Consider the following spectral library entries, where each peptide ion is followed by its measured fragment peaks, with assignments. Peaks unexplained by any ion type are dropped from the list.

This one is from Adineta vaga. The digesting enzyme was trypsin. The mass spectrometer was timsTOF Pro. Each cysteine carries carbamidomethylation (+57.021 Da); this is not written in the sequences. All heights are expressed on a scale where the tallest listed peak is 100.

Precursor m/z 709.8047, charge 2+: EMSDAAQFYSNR
233.0969 6 a2
274.1035 8 int. SDA
376.1974 23 y3
445.1386 36 b4-H2O
506.1914 5 a5
516.1812 24 b5-H2O
522.2317 6 y4-NH3
534.1910 8 b5
539.2569 44 y4
577.2280 7 a6
579.7655 6 y10(2+)
587.2169 18 b6-H2O
605.2275 5 b6
645.2861 9 y11(2+)
686.3270 100 y5
700.7934 11 precursor-H2O(2+)
733.2841 5 b7
797.3532 6 y6-NH3
814.3839 69 y6
868.3988 11 y7-NH3
885.4202 64 y7
956.4578 45 y8
1071.4902 11 y9
1158.5171 39 y10
Chance of being right: 0.99

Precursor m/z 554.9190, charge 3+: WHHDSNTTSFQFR
332.1328 8 b5(2+)
380.1525 7 b6-H2O(2+)
389.1613 9 b6(2+)
439.6830 7 b7(2+)
450.2460 10 y3
481.1991 13 b8-H2O(2+)
558.2217 6 b4-H2O
597.3175 16 y4
663.2674 7 b5
684.3462 100 y5
730.3234 9 y12-NH3(2+)
777.3038 8 b6
785.3911 31 y6
860.3400 7 b7-H2O
868.4445 5 y7-H2O
Chance of being right: 0.98

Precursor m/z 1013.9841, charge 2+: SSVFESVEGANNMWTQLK
256.1297 32 b3-H2O
260.1976 18 y2
274.1360 13 b3
376.1863 18 int. VFE
388.2563 45 y3
421.2083 51 b4
463.2184 15 int. SVFE
489.3044 95 y4
522.2596 27 a5
532.2423 63 b5-H2O
550.2500 100 b5
619.2766 70 b6-H2O
637.2867 79 b6
675.3817 89 y5
730.3577 11 y13-H2O(2+)
795.3721 11 y14-NH3(2+)
806.4278 25 y6
868.9075 10 y15-NH3(2+)
877.4082 15 y15(2+)
1004.9817 33 precursor-H2O(2+)
1016.5149 41 y8-H2O
1390.6738 30 y12
Chance of being right: 0.99

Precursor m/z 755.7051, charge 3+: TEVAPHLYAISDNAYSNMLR
231.0977 10 b2
288.2034 3 y2
317.1076 7 int. SDN
330.1689 9 b3
388.1465 5 int. SDNA
392.1962 4 y6(2+)
401.2038 9 b4
419.2434 9 y3
427.7145 5 y7(2+)
482.7505 3 b9-H2O(2+)
484.7331 3 y8(2+)
485.2516 3 int. HLYA
491.7572 8 b9(2+)
533.2866 17 y4
548.2912 5 b10(2+)
582.3004 10 int. PHLYA
591.8138 3 b11(2+)
620.3200 80 y5
635.3109 10 b6
640.3141 3 b12-H2O(2+)
649.3230 16 b12(2+)
695.3868 5 int. PHLYAI
706.3447 13 b13(2+)
706.8469 13 b13(2+) iso1
732.8652 4 b14-H2O(2+)
733.3455 5 b14-NH3(2+)
741.8669 23 b14(2+)
748.3945 4 b7
750.0328 10 precursor-NH3(3+)
765.3675 4 y6-H2O
783.3812 100 y6
854.4208 36 y7
911.4655 9 b8
924.4338 3 y16-NH3(2+)
924.9356 4 y16-NH3(2+) iso1
932.9557 12 y16(2+)
959.9605 3 y17-NH3(2+)
968.4601 20 y8
982.5002 32 b9
1009.4971 10 y18-NH3(2+)
1018.0115 20 y18(2+)
1066.4702 5 y9-NH3
1067.5928 5 a10
1082.5371 3 y19(2+)
1083.4897 19 y9
1095.5850 20 b10
1153.4976 9 y10-NH3
1170.5188 15 y10
1182.6108 5 b11
1297.6372 6 b12
Chance of being right: 0.99

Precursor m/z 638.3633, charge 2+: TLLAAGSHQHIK
215.1401 6 b2
260.1995 3 y2
328.2248 16 b3
353.1586 3 int. SHQ
376.2129 4 b8(2+)
397.2580 11 y3
399.2627 15 b4
403.7163 4 y7(2+)
439.2326 7 y8(2+)
452.2860 4 b5-H2O
474.7504 18 y9(2+)
499.7601 4 b10-H2O(2+)
508.7699 8 b10(2+)
522.2917 3 y10-H2O(2+)
525.3140 12 y4
531.2991 41 y10(2+)
565.3112 7 b11(2+)
614.3525 5 b7
629.3590 12 precursor-H2O(2+)
662.3747 16 y5
733.4050 3 b8-H2O
749.3993 18 y6
751.4099 9 b8
806.4296 71 y7
859.4558 5 y8-H2O
860.4378 3 y8-NH3
877.4628 85 y8
930.4913 6 y9-H2O
931.4767 12 y9-NH3
948.5015 100 y9
1016.5259 10 b10
1043.5695 6 y10-H2O
1061.5857 61 y10
1129.6112 4 b11
Chance of being right: 0.99

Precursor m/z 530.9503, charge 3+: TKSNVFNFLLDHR
301.1533 7 int. SNV
312.1800 39 y2
414.1943 5 b4-NH3
427.2054 14 y3
429.2469 13 int. KSNV
431.2187 5 b4
513.2640 7 b5-NH3
540.2904 100 y4
653.3703 27 y5
660.3315 7 b6-NH3
672.8363 9 y11-NH3(2+)
677.3637 9 b6
774.3722 11 b7-NH3
791.4062 24 b7
800.4477 32 y6
914.4919 28 y7
920.4575 6 b8-H2O
921.4592 7 b8-NH3
938.4747 19 b8
1051.5631 7 b9
Chance of being right: 0.99